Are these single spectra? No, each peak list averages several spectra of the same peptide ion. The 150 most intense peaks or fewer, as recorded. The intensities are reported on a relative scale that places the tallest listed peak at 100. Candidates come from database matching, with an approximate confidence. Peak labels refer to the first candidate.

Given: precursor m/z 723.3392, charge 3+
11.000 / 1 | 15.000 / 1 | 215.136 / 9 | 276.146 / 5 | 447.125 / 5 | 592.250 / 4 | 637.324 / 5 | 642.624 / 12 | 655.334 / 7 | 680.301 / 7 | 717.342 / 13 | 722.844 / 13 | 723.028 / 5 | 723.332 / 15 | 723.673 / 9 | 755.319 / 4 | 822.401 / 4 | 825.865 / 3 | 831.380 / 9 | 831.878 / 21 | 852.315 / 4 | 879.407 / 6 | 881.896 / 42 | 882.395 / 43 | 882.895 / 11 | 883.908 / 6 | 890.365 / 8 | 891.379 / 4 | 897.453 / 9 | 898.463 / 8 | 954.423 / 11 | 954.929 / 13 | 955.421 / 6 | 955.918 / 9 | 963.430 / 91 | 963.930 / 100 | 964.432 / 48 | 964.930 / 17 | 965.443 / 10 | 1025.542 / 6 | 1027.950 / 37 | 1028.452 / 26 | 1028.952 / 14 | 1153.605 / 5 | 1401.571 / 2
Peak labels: 963.930: y15^2+ iso1, 963.430: y15^2+, 964.432: y15^2+ iso2, 882.395: y14^2+ iso1, 881.896: y14^2+, 1027.950: y16^2+, 1028.452: y16^2+ iso1, 964.930: y15^2+ iso3, 723.332: prec^3+, 1028.952: y16^2+ iso2, 954.929: y15-H2O^2+ iso1, 642.624: y15^3+, 954.423: y15-H2O^2+, 882.895: y14^2+ iso2, 831.380: y13^2+, 723.673: prec^3+ iso1, 897.453: y7, 215.136: a2, 955.918: y15-H2O^2+ iso3, 890.365: b14^2+, 898.463: y7 iso1, 655.334: y5, 1025.542: y8, 955.421: y15-H2O^2+ iso2, 276.146: y2, 447.125: int. TDDD, 1153.605: y9, 637.324: y5-H2O, 852.315: b7
Proposed peptide: LEYTDDDYQKELEHIEK
Estimated confidence: high
Formula: C95H142N22O36
Calculated monoisotopic mass: 2166.9957 Da
Residues whose order the peaks leave open: E11-L12, E13-H14, E16-K17

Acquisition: Sample organism: Zea mays. Ion dissociation was performed by CID.